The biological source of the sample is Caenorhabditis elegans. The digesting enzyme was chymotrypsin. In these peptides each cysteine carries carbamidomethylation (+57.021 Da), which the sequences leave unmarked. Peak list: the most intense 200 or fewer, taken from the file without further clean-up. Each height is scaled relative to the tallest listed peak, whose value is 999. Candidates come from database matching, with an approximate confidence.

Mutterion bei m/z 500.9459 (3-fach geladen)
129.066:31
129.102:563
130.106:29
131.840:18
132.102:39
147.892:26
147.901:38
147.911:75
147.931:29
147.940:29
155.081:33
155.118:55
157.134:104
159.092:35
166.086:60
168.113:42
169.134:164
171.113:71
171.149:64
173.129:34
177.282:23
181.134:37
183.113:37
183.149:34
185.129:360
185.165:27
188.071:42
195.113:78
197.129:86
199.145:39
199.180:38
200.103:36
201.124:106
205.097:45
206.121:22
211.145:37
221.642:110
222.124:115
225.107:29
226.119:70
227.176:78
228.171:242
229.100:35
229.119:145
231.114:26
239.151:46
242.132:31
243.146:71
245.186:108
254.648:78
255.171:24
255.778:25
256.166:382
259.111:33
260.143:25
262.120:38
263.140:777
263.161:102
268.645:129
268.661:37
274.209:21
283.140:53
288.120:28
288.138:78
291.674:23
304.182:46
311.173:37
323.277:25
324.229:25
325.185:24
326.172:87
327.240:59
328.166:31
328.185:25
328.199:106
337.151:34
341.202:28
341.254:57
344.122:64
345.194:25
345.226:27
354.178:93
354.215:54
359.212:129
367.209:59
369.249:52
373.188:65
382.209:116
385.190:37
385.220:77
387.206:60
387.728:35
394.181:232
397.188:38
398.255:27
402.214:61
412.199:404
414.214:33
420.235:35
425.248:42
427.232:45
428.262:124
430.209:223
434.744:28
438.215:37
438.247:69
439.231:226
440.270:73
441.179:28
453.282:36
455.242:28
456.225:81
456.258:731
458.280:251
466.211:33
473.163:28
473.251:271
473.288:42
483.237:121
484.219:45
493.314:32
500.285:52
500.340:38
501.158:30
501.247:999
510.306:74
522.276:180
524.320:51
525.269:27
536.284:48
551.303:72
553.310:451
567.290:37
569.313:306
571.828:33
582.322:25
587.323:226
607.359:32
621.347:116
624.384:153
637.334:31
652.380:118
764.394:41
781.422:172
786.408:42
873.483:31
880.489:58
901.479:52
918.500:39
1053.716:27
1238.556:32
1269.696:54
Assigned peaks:
y2: 263.14
b5: 456.26
b6: 553.31
int VVKM: 458.28
y3: 394.18
b5-17: 439.23
y4: 522.28
b8: 781.42
a7: 624.38
b6-17^2+: 268.65
int VKM: 359.21
a5: 428.26
b7: 652.38
y5: 621.35
b8-18^2+: 382.21
int AKQ: 328.20
int PVE: 326.17
b4: 385.22
b5-18: 438.25
y1: 166.09
int VVK: 327.24
b4-18: 367.21
b9: 880.49
b6-17: 536.28
b3-18: 239.15
b8-17: 764.39
y5^2+: 311.17
b2: 129.07
int VEV: 328.19
Assignment: GAKQAPVEVVKMPF 99%
PTMs: none
Molecular formula: C69H113N17O18S
Calculated mass: 1499.8170 Da
Precursor error: -0.8 ppm
Intensity explained: 33%
From protein: Aminomethyltransferase (gcst-1, Q22968)
Species: Caenorhabditis elegans
Precursor neutral mass: 1499.816 Da